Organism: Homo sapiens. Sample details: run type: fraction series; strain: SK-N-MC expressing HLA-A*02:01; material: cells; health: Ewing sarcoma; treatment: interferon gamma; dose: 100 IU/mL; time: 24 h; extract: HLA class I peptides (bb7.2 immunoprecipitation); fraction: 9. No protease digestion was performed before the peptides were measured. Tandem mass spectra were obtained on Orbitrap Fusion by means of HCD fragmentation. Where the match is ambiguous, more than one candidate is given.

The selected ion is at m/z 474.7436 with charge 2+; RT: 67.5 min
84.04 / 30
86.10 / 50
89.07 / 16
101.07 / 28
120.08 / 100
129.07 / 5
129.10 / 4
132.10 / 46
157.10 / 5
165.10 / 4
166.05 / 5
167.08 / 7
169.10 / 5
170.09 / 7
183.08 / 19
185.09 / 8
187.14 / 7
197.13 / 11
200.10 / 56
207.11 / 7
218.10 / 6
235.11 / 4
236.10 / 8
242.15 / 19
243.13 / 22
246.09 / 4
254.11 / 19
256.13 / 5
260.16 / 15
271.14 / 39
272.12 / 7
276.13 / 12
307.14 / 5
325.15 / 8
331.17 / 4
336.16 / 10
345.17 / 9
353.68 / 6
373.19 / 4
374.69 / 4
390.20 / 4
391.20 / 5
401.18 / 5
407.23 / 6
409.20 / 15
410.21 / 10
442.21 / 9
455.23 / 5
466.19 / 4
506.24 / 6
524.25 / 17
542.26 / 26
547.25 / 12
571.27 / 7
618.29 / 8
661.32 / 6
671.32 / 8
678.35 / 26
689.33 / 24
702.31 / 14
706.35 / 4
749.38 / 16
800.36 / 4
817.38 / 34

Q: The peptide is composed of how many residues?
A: 9 residues.

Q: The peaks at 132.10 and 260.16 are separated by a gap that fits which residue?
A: For a gap of 128.06, the match is glutamine (Q), with residue mass 128.06.

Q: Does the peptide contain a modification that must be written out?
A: The answer is no.

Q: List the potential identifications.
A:
#1 AQAPSSFQL [99%]

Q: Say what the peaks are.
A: 84.04 [imm(Q-NH3)], 86.10 [imm(L/I)], 101.07 [imm(Q)], 120.08 [imm(F)], 132.10 [y1], 157.10 [int PS-CO], 167.08 [int PS-H2O], 169.10 [int AP], 183.08 [b2-NH3], 185.09 [int PS], 200.10 [b2], 207.11 [int SF-CO], 235.11 [int SF], 242.15 [y2-H2O], 243.13 [y2-NH3], 254.11 [b3-NH3], 256.13 [int APS], 260.16 [y2], 271.14 [b3], 272.12 [int PSS], 276.13 [int FQ], 390.20 [y3-NH3], 407.23 [y3], 455.23 [b5], 524.25 [b6-H2O], 542.26 [b6], 547.25 [int PSSFQ], 661.32 [y6-NH3], 671.32 [b7-H2O], 678.35 [y6], 689.33 [b7], 749.38 [y7], 800.36 [b8-NH3], 817.38 [b8]

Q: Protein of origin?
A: C-1-tetrahydrofolate synthase, cytoplasmic (MTHFD1, P11586), residues 806 to 814.